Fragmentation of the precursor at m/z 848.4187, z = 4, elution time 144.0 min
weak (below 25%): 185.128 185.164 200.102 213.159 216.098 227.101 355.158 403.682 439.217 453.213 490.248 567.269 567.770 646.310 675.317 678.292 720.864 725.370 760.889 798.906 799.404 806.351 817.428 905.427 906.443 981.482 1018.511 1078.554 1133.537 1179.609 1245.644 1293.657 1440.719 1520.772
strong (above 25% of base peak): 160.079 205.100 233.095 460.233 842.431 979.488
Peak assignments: 460.233 = y4, 646.310 = y5, 842.431 = y7, 979.488 = y8, 490.248 = y8^2, 1078.554 = y9, 1179.609 = y10, 1293.657 = y11, 1440.719 = y12, 720.864 = y12^2, 798.906 = y14^2, 233.095 = b2, 205.100 = a2, 185.164 = int. VI-28, 213.159 = int. VI, 216.098 = int. TN, 227.101 = int. PE, 355.158 = int. PEQ, 806.351 = int. PEQWHQ, 799.404 = y14^2 isotope
Proposed peptide: MTPEQWHQVIDTNLTGVFNTVHPVWPGMR (confidence 0.90)
Elemental formula: C153H228N42O42S2
Calculated monoisotopic mass: 3389.6438 Da
Protein match: Acetoacetyl-CoA reductase (phbB, Q5LXA9)
Residues: 94-122
Neutral mass: 3389.646 Da
Residues the ladder does not order: M1-T2, P3-T15, G16-V17, P23-V24, P26-R29

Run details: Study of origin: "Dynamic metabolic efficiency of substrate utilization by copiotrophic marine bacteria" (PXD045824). Organisms in this study: Alteromonas macleodii and Ruegeria pomeroyi DSS-3. The sample: strain: DSS-3; material: cells; medium: acetate. The protease here was trypsin. The instrument in this experiment was Orbitrap Fusion.